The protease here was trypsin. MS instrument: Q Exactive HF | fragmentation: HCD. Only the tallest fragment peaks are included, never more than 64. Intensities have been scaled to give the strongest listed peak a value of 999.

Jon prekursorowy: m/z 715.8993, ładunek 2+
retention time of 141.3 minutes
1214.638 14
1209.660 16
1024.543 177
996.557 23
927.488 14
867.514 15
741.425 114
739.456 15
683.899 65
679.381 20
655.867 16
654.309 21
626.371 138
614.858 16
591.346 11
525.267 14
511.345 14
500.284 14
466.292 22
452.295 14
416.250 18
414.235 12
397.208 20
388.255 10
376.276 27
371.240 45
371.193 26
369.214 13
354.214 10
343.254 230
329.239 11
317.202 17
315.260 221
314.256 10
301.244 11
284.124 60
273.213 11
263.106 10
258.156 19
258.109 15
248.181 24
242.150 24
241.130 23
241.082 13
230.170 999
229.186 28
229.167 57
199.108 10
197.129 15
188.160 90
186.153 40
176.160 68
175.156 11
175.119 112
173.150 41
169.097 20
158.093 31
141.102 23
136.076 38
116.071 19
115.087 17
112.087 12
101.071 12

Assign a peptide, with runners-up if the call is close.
{"(+229.16)-LPADLQEIM(+15.99)R": 0.99}

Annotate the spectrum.
y1: 175.119
b1: 343.254
b3: 511.345
b4: 626.371
b5: 739.456
b6: 867.514
b7: 996.557
y1-NH3: 158.093
y2-CH4SO: 258.156
y3-CH4SO: 371.240
y4-CH4SO: 500.284
y6-CH4SO: 741.425
y8-CH4SO: 927.488
y9-CH4SO: 1024.543
a1: 315.260
precursor-CH4SO++: 683.899
int. PAD: 284.124
int. LQE: 371.193
int. PADL: 397.208
int. PADLQ: 525.267
int. PADLQE: 654.309
Q immonium: 101.071
R-NH3 immonium: 112.087
tag ion: 230.170

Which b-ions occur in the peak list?
b1, b3, b4, b5, b6 and b7.

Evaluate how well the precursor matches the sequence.
The m/z should be 715.8974 in theory, so the error is +2.7 ppm.

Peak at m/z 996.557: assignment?
The peak at m/z 996.557 is b7: the first 7 residues (LPADLQE), charge 1+.